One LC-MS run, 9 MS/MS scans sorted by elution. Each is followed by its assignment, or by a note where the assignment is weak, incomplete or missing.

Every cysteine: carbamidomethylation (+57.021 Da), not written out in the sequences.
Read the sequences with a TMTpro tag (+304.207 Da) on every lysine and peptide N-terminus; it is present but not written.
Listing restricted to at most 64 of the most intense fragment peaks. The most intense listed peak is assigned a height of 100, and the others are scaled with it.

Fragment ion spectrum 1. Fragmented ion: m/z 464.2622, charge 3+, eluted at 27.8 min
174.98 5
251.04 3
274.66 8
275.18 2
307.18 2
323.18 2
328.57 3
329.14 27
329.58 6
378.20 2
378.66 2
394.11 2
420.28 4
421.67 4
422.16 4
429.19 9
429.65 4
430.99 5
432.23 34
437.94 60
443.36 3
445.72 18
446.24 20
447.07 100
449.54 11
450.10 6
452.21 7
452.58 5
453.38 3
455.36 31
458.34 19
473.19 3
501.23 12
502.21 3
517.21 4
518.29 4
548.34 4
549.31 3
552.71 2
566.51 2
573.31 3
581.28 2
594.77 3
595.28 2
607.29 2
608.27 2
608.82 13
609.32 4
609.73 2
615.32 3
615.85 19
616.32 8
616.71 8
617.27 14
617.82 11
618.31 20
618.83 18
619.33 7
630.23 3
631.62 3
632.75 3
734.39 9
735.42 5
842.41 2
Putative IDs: {"AAATDRPGTAR": 0.75}
Ion assignments:
y_1: 174.98
y_6++ or y_3-H2O: 329.14
b_2-H2O: 429.19
b_6++: 446.24
b_2: 447.07
parent-H2O+++: 458.34
y_5: 501.23
y_5 isotope: 502.21
b_3: 518.29
b_9++: 573.31
b_10++: 608.82
b_5: 734.39
b_5 isotope: 735.42

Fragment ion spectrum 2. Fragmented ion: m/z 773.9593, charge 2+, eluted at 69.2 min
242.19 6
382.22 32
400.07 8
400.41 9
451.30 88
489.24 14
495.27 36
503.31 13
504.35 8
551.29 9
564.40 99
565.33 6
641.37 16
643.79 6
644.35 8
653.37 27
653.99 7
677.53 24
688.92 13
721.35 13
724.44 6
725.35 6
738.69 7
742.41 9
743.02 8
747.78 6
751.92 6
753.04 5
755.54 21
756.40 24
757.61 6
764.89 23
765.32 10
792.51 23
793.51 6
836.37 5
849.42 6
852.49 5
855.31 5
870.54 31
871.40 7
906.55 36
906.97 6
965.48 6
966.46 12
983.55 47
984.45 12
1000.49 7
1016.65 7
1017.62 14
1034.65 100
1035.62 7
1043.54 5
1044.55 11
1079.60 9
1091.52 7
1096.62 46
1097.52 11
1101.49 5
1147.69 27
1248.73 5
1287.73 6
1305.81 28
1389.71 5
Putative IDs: {"YVMGDILK": 0.85}
Ion assignments:
y_1: 451.30
y_2: 564.40
y_2 isotope: 565.33
y_3: 677.53
b_4: 755.54
parent-H2O++: 764.89
y_4: 792.51
y_4 isotope: 793.51
y_5: 849.42
b_5-H2O: 852.49
b_5: 870.54
b_5 isotope: 871.40
b_6-H2O: 965.48
b_6: 983.55
b_6 isotope: 984.45
y_7: 1079.60
b_7: 1096.62
b_7 isotope: 1097.52

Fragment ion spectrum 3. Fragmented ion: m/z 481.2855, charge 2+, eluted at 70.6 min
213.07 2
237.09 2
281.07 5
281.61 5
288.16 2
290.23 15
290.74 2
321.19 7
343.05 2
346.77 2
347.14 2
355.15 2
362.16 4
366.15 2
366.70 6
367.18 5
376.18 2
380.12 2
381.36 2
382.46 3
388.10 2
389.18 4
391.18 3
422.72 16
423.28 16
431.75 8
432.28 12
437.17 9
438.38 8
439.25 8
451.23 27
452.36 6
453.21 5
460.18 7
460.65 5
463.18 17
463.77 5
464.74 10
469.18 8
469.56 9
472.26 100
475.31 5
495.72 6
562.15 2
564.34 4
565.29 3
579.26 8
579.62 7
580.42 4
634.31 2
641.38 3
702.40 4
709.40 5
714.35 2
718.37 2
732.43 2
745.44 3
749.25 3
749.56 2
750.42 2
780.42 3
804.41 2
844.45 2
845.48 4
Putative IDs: {"GQPGTVV": 0.40}
Ion assignments:
b_1: 362.16
b_5: 745.44
b_6: 844.45

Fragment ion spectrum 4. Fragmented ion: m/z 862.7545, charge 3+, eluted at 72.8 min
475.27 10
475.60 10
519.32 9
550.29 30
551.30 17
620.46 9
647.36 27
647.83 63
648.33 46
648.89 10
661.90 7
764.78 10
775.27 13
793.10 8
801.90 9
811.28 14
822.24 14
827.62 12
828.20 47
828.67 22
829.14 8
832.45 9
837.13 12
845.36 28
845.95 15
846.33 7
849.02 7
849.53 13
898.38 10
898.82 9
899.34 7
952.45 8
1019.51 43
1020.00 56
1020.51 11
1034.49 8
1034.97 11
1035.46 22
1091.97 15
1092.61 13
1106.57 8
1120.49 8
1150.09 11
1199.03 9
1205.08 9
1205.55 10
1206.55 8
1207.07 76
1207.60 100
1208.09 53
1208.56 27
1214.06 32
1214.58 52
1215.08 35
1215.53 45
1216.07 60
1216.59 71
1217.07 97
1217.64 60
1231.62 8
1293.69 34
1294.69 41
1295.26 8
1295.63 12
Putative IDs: {"TLSWGGGAGSDASGEAGRDFLDR": 0.85}
Ion assignments:
y_8++: 475.27
b_2: 519.32
y_4: 550.29
b_16-H2O++: 845.95
b_5: 849.53
y_19++: 898.38
y_21++ or b_8: 1034.49
b_20++: 1092.61
y_12 or b_11: 1293.69

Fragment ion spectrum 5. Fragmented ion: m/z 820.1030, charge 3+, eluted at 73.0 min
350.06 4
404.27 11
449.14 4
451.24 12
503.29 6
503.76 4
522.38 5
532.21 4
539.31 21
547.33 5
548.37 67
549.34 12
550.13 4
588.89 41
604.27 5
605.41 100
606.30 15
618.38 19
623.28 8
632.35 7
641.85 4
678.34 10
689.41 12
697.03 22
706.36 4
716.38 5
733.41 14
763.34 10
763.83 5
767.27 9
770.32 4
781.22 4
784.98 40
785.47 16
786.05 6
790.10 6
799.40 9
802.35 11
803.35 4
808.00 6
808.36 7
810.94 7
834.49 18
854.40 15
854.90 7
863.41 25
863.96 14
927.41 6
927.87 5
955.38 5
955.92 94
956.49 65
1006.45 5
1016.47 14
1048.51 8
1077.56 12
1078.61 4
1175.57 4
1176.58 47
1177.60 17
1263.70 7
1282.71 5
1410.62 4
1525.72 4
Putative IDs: none found

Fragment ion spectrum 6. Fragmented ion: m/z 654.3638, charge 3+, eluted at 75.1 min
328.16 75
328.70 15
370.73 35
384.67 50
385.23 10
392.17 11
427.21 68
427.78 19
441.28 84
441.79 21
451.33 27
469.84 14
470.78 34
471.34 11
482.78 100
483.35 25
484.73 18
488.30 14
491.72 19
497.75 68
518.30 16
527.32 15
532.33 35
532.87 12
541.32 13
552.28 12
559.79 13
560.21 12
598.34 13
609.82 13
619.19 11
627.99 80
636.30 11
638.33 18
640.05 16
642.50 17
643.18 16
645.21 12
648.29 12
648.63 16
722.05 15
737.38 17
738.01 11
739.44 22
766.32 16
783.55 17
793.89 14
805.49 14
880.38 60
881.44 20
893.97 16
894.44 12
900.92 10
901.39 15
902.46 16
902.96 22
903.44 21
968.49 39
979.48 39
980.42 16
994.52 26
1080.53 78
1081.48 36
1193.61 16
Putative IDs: unknown

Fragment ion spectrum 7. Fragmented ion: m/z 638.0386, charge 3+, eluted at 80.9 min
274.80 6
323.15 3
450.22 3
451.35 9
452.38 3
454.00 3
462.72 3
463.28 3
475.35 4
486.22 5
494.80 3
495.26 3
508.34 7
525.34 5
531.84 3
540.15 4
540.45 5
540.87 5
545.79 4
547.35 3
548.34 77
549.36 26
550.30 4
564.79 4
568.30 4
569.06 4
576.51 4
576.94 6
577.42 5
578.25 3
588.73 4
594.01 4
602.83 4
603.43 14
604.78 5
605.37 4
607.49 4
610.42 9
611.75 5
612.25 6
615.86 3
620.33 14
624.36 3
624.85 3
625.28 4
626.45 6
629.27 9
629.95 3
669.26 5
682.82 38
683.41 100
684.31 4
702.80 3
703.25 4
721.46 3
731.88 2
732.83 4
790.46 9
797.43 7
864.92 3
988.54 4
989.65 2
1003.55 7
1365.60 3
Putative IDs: unassigned

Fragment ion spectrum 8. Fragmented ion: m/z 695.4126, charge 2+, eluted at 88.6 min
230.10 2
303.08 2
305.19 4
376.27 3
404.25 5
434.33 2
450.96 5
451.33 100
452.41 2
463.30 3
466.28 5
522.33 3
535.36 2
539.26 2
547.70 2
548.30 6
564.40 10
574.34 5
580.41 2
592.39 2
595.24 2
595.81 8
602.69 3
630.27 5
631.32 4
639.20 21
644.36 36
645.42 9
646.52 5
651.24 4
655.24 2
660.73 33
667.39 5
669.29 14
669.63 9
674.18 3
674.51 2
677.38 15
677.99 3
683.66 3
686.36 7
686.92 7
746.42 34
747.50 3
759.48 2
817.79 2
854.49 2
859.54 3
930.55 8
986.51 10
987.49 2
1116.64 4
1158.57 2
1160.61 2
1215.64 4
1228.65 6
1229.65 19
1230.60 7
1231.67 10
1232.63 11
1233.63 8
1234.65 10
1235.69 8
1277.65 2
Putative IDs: {"VNLDLAWVR": 0.95}
Ion assignments:
a_1: 376.27
b_1: 404.25
y_5: 644.36
y_5 isotope: 645.42
parent-H2O++: 686.36
b_4: 746.42
b_4 isotope: 747.50
y_6: 759.48
y_7-H2O: 854.49
b_5: 859.54
b_6: 930.55
y_8: 986.51
y_8 isotope: 987.49
b_7: 1116.64
b_8: 1215.64

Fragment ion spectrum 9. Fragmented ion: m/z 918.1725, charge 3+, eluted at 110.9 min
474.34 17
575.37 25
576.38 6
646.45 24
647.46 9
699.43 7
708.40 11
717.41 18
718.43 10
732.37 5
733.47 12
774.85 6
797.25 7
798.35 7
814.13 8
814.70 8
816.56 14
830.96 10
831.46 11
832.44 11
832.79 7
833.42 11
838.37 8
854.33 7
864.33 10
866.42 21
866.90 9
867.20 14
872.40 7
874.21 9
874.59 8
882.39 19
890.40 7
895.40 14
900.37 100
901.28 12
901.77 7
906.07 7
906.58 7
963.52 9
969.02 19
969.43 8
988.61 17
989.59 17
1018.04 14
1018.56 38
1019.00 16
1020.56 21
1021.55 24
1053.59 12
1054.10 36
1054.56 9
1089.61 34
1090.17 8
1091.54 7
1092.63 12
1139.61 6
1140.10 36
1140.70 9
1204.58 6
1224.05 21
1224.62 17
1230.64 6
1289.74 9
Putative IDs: {"SDIIVGVGGGATTDLAGFVAATWLR at M+1": 0.90}
Ion assignments:
y_3: 474.34
y_4: 575.37
y_4 isotope: 576.38
y_5: 646.45
y_5 isotope: 647.46
y_6-H2O: 699.43
y_6: 717.41
y_6 isotope: 718.43
b_4: 733.47
y_15++: 797.25
y_7: 816.56
b_15++: 830.96
b_5: 832.44
b_16++: 866.42
y_18++: 882.39
y_8: 963.52
b_18++: 969.02
b_7: 988.61
b_19++: 1018.04
y_9: 1020.56
b_20++: 1053.59
y_10: 1091.54
b_22++: 1140.10
y_11: 1204.58
b_11: 1230.64

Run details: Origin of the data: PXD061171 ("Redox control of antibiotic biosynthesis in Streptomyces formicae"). The sample comes from Streptomyces formicae. Experimental condition: material: whole-cell biomass; medium: SFM agar; time: 5 days growth. Protease for the digest: trypsin. Instrument and fragmentation method: Orbitrap Eclipse, CID. Expect fragment mass errors of up to 0.5 m/z.